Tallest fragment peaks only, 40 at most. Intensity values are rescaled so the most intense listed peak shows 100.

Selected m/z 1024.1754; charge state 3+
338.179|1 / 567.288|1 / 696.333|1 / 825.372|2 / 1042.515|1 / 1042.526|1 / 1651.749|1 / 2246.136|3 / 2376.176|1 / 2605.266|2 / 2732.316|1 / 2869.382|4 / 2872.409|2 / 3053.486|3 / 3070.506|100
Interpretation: SIHQTEEPSSLQTGSSVFIHQDLTSVDK (possible, 60%)
Identified fragments: 338.179 = b3, 567.288 = b5, 696.333 = b6, 825.372 = b7, 1042.515 = y9, 1651.749 = b16-H2O, 2246.136 = y21, 2605.266 = y24, 3070.506 = p

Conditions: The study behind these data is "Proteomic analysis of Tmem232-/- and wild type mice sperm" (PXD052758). The sample was obtained from Mus musculus. Sample conditions: material: sperm from caudal epididymis; time: 8 weeks old; multiplexed genotypes: Tmem232 knockout and wild type. Digest: trypsin. These spectra were measured on timsTOF Pro. Fragments with a clear isotope pattern were recalculated as singly charged ions.